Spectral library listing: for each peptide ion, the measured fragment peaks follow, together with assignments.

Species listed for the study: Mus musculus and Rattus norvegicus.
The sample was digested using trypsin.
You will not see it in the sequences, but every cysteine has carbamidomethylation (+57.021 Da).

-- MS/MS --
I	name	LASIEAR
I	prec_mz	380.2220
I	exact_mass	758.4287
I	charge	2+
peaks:
101.072:3
102.055:4 = immonium E
110.072:7
112.087:2 = immonium R-NH3
113.071:2
115.087:4
116.071:2
120.081:9
126.055:2
129.102:15
130.087:3
136.076:5
147.113:4
155.118:7
157.133:51 = a2+
158.092:7 = y1-NH3+
159.077:3 = int AS
159.092:7
173.129:17 = int SI-CO
175.119:28 = y1+
183.113:2 = int SI-H2O
185.128:26 = b2+
187.144:2
189.087:2
197.129:2
201.087:2 = int EA
201.124:7 = int SI
203.122:2
210.026:2
222.921:2
229.131:5 = y2-NH3+
230.926:2
244.645:2 = y4++
246.156:36 = y2+
248.939:5
254.150:5 = b3-H2O+
272.161:4 = b3+
283.158:3
290.147:4
303.214:2
307.688:2
314.673:3 = y6-H2O++
330.166:2 = int SIE
331.198:2
340.160:5
349.695:2
357.188:2 = y3-H2O+
358.172:3 = y3-NH3+
371.218:3 = precursor-H2O++
375.198:22 = y3+
386.215:5
416.300:2
418.241:4
472.249:2
483.269:2
488.283:11 = y4+
503.330:4
557.306:2 = y5-H2O+
558.290:2 = y5-NH3+
575.314:100 = y5+
585.298:3
628.340:10 = y6-H2O+
646.351:53 = y6+
680.338:2
Confidence in the match: secure, 99%

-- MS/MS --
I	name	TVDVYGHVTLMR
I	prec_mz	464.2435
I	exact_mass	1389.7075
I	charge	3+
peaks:
101.071:15
110.071:16 = immonium H
120.081:7
127.086:2
128.107:9
129.102:9
136.076:34 = immonium Y
136.087:2
142.087:2
155.118:2
158.092:4 = y1-NH3+
167.093:3 = int GH-CO
169.098:2
173.128:100 = a2+
175.119:12 = y1+
183.114:2 = b2-H2O+
187.108:29 = int VD-CO
195.088:8 = int GH
201.123:11 = b2+
204.133:3
207.116:1
209.140:3 = int HV-CO
210.026:2
212.078:1
215.103:10 = int VD
235.145:2
237.134:4 = int HV
262.153:2
271.120:1
279.146:1
289.133:3 = y2-NH3+
294.155:2 = int GHV
306.160:3 = y2+
316.151:3 = b3+
351.205:1
358.151:8 = int YGH
361.027:3
369.710:2 = y6-H2O++
378.713:20 = y6++
389.707:2
395.203:2 = int GHVT
402.210:2
407.223:13 = y7++
419.244:4 = y3+
429.227:2
457.222:3 = int VYGH
466.212:2
488.755:16 = y8++
520.291:27 = y4+
538.288:4 = y9++
544.252:4
572.248:4
577.174:1
587.289:2 = y10-NH3++
595.799:8 = y10++
601.353:2 = y5-H2O+
619.359:30 = y5+
643.327:2
651.349:2
671.323:2
756.418:10 = y6+
813.437:26 = y7+
821.459:1
976.500:19 = y8+
Confidence in the match: secure, 99%

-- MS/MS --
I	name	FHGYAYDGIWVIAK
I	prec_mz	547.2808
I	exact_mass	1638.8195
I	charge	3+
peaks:
110.072:18 = immonium H
120.081:26 = immonium F
129.102:31 = y1-H2O+
130.066:7
130.086:14 = y1-NH3+
132.080:7
136.076:100 = immonium Y
143.118:14
147.113:31 = y1+
157.134:6
159.091:55 = immonium W
169.134:6
170.061:11
173.129:5
175.119:17
185.165:8 = int VI-CO
187.088:6
187.107:6
187.144:7
200.140:9 = y2-H2O+
201.124:9 = y2-NH3+
213.160:8 = int VI
218.150:40 = y2+
240.133:5
241.134:7
258.162:22 = int WV-CO
268.107:9
279.096:9 = int YD
285.134:38 = b2+
286.157:36 = int WV
292.129:6 = int GYA
294.255:10
298.136:8
300.181:18 = y5-NH3++
302.755:8
331.234:42 = y3+
336.118:6 = int YDG
342.155:18 = b3+
356.167:11
357.192:11 = int GIW
372.193:11
399.239:15 = int IWV
429.186:7 = int HGYA
430.303:33 = y4+
443.233:5
456.260:6 = int GIWV
477.223:11 = a4+
505.219:12 = b4+
524.295:5
529.288:6
541.216:5
576.256:39 = b5+
616.382:65 = y5+
623.265:10
685.360:11
711.329:8 = a6+
739.325:12 = b6+
740.316:7
748.309:6
786.487:12 = y7+
883.373:11 = a8+
911.371:28 = b8+
912.363:12
1024.444:5 = b9+
Confidence in the match: secure, 99%

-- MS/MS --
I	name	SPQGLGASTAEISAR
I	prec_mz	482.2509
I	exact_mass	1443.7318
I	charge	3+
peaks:
101.071:15 = immonium Q
102.055:16 = immonium E
110.072:22
116.071:7
120.081:12
122.071:34
129.102:19
136.076:19
143.118:8
150.066:9
153.066:7
157.097:13 = a2+
158.092:15 = y1-NH3+
173.092:16 = int TA
173.128:10
175.119:65 = y1+
185.092:10 = b2+
197.129:16
201.087:13 = int AE
210.025:17
211.010:8
218.129:9
226.118:14 = int PQ
228.135:7 = int GLG
229.130:9 = y2-NH3+
235.155:22
246.156:13 = y2+
263.149:17
271.177:7
283.140:10 = int PQG
299.172:8 = int QGL
303.177:8
316.160:10 = y3-NH3+
333.188:82 = y3+
339.165:8
370.171:9 = b4+
377.193:15
382.191:11
403.711:9
415.893:8
439.049:7
446.272:87 = y4+
455.259:10
473.276:14
473.771:8
522.264:8 = b6-H2O+
540.274:17 = b6+
557.304:13 = y5-H2O+
575.314:100 = y5+
583.326:7
586.367:9
593.301:12 = b7-H2O+
611.316:17 = b7+
630.339:10
646.349:49 = y6+
680.333:15 = b8-H2O+
700.408:36
747.404:8 = y7+
763.374:15
781.385:8 = b9-H2O+
798.411:18
813.490:19
834.427:8 = y8+
868.497:28
Confidence in the match: secure, 99%